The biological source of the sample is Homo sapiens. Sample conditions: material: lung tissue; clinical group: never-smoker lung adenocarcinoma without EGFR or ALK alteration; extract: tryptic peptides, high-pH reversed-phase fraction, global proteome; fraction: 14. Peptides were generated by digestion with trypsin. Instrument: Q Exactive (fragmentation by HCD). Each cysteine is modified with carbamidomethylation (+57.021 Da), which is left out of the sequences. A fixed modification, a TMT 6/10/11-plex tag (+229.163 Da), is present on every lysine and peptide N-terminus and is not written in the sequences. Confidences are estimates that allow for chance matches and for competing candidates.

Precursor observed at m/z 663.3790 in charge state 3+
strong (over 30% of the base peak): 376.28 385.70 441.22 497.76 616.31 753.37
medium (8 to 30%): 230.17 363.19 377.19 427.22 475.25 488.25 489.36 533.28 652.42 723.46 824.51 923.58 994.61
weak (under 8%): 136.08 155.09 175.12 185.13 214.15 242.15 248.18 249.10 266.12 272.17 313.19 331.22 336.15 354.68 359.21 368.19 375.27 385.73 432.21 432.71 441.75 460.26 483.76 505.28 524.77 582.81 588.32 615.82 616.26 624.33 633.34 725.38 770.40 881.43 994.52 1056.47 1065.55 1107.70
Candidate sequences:
* EEQHQLAVTAYLK: 99%
Mods: only the fixed ones
Chemical formula: C84[13C]8H148N20[15N]2O26
Theoretical neutral mass: 1987.1144 Da
Explained intensity: 80%
Cleavages seen: 12 of 12
Protein match: Eukaryotic translation initiation factor 3 subunit A (EIF3A, Q14152)
Location: 547-559
Neutral mass: 1987.115 Da
Residues the ladder does not order: none
Fragment assignments:
376.28: y1 +K
489.36: y2 +L
652.42: y3 +Y
723.46: y4 +A
824.51: y5 +T
923.58: y6 +V
994.61: y7 +A
1107.70: y8 +L
359.21: b1 +E
488.25: b2 +E
616.31: b3 +Q
753.37: b4 +H
377.19: b4²⁺
881.43: b5 +Q
441.22: b5²⁺
994.52: b6 +L
497.76: b6²⁺
1065.55: b7 +A
533.28: b7²⁺
582.81: b8²⁺ +V
633.34: b9²⁺ +T
368.19: b4-H2O²⁺
432.21: b5-H2O²⁺
432.71: b5-NH3²⁺
524.77: b7-NH3²⁺
624.33: b9-H2O²⁺
331.22: a1
460.26: a2
588.32: a3
725.38: a4
185.13: int(LA)
214.15: int(QL-CO)
242.15: int(QL)
266.12: int(QH)
313.19: int(QLA)
336.15: int(TAY)
136.08: Y immonium
230.17: tag ion